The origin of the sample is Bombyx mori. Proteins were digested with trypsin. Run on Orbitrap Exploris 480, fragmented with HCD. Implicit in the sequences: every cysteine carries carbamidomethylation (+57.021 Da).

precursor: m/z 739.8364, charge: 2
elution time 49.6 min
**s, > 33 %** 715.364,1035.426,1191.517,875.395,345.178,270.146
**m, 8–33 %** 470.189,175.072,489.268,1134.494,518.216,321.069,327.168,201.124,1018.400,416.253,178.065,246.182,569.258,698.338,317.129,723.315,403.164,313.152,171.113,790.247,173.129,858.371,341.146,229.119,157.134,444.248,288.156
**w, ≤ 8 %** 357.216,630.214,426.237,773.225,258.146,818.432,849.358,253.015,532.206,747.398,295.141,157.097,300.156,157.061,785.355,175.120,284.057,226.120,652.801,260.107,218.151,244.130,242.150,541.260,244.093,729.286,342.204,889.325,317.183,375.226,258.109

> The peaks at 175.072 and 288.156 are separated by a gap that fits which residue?
The gap comes to 113.084. The residue that fits is leucine or isoleucine (L/I), residue mass 113.084.

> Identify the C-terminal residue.
It is lysine (K).

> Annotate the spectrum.
246.182 y2+ +VK | 375.226 y3+ +E | 489.268 y4+ +N | 715.364 y6+ +PE | 875.395 y7+ +C | 1035.426 y8+ +C | 518.216 y8++ | 1134.494 y9+ +V | 1191.517 y10+ +G | 652.801 y11++ +I | 175.072 b2+ +SS | 288.156 b3+ +I | 345.178 b4+ +G | 444.248 b5+ +V | 357.216 y3-H2O+ | 698.338 y6-NH3+ | 858.371 y7-NH3+ | 1018.400 y8-NH3+ | 157.061 b2-H2O+ | 270.146 b3-H2O+ | 327.168 b4-H2O+ | 426.237 b5-H2O+ | 317.183 a4+ | 416.253 a5+ | 157.097 int. GV | 171.113 int. IG | 173.129 int. SI-CO | 201.124 int. SI | 229.119 int. EV | 244.093 int. EN | 258.146 int. SIG | 260.107 int. VC | 317.129 int. GVC | 321.069 int. CC | 341.146 int. PEN | 470.189 int. PENE | 569.258 int. PENEV

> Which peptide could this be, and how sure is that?
1) SSIGVCCPENEVK | 0.99

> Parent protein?
Phenoloxidase-activating factor 2 (732952, Q1HPZ8), residues 100 to 112; it is shared, with other genes numbering 1.